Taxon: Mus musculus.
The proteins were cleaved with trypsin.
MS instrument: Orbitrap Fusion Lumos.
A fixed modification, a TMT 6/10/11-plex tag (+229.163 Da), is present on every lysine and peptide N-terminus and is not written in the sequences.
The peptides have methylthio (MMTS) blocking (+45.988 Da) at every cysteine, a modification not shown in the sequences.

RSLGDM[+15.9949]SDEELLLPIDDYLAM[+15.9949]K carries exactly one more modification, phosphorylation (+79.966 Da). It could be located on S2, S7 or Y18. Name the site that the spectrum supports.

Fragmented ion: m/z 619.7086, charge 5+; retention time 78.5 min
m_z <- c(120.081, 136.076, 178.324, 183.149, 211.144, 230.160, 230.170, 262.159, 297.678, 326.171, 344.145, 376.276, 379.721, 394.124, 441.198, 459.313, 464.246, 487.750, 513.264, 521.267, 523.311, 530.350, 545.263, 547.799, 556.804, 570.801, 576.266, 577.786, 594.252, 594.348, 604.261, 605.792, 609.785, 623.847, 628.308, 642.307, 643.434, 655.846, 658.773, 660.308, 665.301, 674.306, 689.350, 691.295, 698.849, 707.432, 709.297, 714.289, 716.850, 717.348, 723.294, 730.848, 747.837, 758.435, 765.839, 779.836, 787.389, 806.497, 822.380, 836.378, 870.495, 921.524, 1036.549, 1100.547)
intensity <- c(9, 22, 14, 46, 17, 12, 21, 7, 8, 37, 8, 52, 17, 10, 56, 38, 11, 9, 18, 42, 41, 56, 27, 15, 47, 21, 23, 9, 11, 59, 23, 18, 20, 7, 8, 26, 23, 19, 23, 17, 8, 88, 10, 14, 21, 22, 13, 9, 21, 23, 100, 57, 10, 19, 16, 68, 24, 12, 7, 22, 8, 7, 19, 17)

The site is S7, and the peptide is written RSLGDM[+15.9949]S[+79.9663]DEELLLPIDDYLAM[+15.9949]K. Placement on S7 fits b5 2+ at 379.721 and b5 at 758.435; placement on S2 does not. Fits S7, not Y18: b9 2+ at 658.773, b10 2+ at 723.294 and b11 2+ at 779.836.

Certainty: near certain
Fragment ions: immonium Y (136.076), int. LP-CO (183.149), int. LP (211.144), y2-CH4SO 2+ (230.160), intact tag (230.170), y2 2+ (262.159), y3 2+ (297.678), int. PID (326.171), int. IDD (344.145), y1 (376.276), b5 2+ (379.721), int. DDY (394.124), int. PIDD (441.198), y2-CH4SO (459.313), b7-H3PO4 2+ (487.750), y2 (523.311), y3-CH4SO (530.350), b8-H3PO4 2+ (545.263), b8 2+ (594.252), y3 (594.348), int. PIDDY (604.261), b9-H3PO4 2+ (609.785), y9-CH4SO 2+ (623.847), y4-CH4SO (643.434), y9 2+ (655.846), b9 2+ (658.773), b10-H3PO4 2+ (674.306), y4 (707.432), b10-H2O 2+ (714.289), int. PIDDYL (717.348), b10 2+ (723.294), b11-H3PO4 2+ (730.848), b5 (758.435), b11 2+ (779.836), b12-H3PO4 2+ (787.389), y5-CH4SO (806.497), b12 2+ (836.378), y5 (870.495), y6-CH4SO (921.524), y7-CH4SO (1036.549), y7 (1100.547)